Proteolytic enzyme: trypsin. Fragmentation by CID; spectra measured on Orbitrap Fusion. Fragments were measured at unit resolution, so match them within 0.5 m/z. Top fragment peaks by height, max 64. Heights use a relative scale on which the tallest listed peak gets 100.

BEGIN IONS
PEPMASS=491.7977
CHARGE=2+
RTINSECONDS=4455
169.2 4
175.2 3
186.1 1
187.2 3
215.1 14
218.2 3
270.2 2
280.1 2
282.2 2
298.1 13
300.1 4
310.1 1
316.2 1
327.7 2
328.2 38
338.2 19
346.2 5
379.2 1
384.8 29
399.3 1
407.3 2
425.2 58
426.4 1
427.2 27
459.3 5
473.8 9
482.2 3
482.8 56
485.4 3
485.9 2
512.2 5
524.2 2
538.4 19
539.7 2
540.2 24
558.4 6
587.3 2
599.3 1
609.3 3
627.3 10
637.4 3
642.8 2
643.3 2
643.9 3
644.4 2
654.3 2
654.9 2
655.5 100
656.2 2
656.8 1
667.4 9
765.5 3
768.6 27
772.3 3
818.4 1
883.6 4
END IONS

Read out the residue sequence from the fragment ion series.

For the precursor at m/z 491.7977 in charge state 2+, the neutral mass is 981.581 Da.

y ladder, read from the C-terminal end, beginning with water plus a proton (19.018):
y2 218.2: +199.2 = tentatively A + K/Q, order unknown
y3 346.2: +128.0 = K/Q
y4 459.3: +113.1 = L/I
y5 558.4: +99.1 = V
y6 655.5: +97.1 = P
y7 768.6: +113.1 = L/I
y8 883.6: +115.0 = D
Delta mass, final y ion to intact peptide (MH+): 99.0 = V

Starting from a proton (1.007), the b series reads from the N-terminus:
b2 215.1: +214.1 = tentatively D + V, or L/I + T, order unknown
b3 328.2: +113.1 = L/I
b4 425.2: +97.0 = P
b5 524.2: +99.0 = V
b6 637.4: +113.2 = L/I
b7 765.5: +128.1 = K/Q
Whole peptide (MH+, less water) minus the last b ion: 199.1 = tentatively A + K/Q, order unknown

So far the sequence reads VDLPVL(K/Q)<gap 199.2>, with masses in place of the unread parts. Read L as L or I.

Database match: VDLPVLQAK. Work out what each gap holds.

- AK: calculated 199.132, observed 199.2
The peptide's calculated mass is 981.586 Da.

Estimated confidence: almost certain, 99%
Assignments:
- a2, 187.2
- b2, 215.1
- y2, 218.2
- a3, 300.1
- b3, 328.2
- y3, 346.2
- y7^2+, 384.8
- b4-H2O, 407.3
- b4, 425.2
- b4 M+1, 426.4
- y4, 459.3
- precursor-H2O^2+, 482.8
- b5, 524.2
- y5, 558.4
- b6, 637.4
- y6, 655.5
- b7, 765.5
- y7, 768.6
- y8, 883.6